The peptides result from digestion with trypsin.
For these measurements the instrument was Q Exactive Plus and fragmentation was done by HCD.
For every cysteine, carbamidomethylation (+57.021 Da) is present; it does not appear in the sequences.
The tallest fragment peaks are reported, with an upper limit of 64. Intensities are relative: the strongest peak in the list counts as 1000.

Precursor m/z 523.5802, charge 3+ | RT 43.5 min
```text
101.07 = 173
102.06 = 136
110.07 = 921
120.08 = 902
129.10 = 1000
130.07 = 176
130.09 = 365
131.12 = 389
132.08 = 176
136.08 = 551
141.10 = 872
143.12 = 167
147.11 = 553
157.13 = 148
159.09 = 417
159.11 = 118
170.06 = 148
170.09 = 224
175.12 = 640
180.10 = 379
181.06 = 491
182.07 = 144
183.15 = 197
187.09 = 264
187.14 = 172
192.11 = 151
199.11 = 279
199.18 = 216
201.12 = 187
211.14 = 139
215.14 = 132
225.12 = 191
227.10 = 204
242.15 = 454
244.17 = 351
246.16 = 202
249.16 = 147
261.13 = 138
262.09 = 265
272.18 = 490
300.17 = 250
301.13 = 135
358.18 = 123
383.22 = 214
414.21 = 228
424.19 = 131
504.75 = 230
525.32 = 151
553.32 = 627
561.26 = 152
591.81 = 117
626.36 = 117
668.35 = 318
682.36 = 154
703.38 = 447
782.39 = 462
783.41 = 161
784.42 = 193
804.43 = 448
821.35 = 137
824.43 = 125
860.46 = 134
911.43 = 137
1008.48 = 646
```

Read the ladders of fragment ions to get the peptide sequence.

With a charge of 3+, the precursor at m/z 523.5802 amounts to 1567.719 Da as a neutral molecule.

In the y series, reading runs from the C-terminus and begins at water plus a proton (19.018):
y1 175.12: +156.10 = R
y2 246.16: +71.04 = A
y3 383.22: +137.06 = H
y5 553.32: +170.10 = a gap (could be A + V, or G + L/I, in either order)
y6 668.35: +115.03 = a mass that would fit D
y7 782.39: +114.04 = N
y8 911.43: +129.04 = E
y9 1008.48: +97.05 = P
MH+ minus the last y ion: 560.25 = residues not identified by this step

We read the b series from the N-terminus, starting from a proton (1.007):
b2 300.17: +299.16 = a gap (could be L/I + W, in either order)
b3 414.21: +114.04 = N

Across the two ladders, b 414.21 to the complement of y 1008.48: 147.04 = M(+15.99)

Together the steps give {299.16}NM(+15.99)PEN{115.03}{170.10}HAR, with each open stretch written as its mass.

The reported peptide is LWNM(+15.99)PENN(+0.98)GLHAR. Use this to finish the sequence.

299.16 Da is LW, whose residues add up to 299.163.
115.03 Da is N(+0.98), whose residues add up to 115.027.
170.10 Da is GL, whose residues add up to 170.106.
Peptide mass: 1567.720 Da (calculated).

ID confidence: very high
Identified fragments:
| m/z | ion |
|---|---|
| 175.12 | y(1) |
| 246.16 | y(2) |
| 383.22 | y(3) |
| 192.11 | y(3)(2+) |
| 553.32 | y(5) |
| 668.35 | y(6) |
| 782.39 | y(7) |
| 911.43 | y(8) |
| 1008.48 | y(9) |
| 504.75 | y(9)(2+) |
| 300.17 | b(2) |
| 414.21 | b(3) |
| 272.18 | a(2) |
| 102.06 | Imm-E |
| 110.07 | Imm-H |
| 159.09 | Imm-W |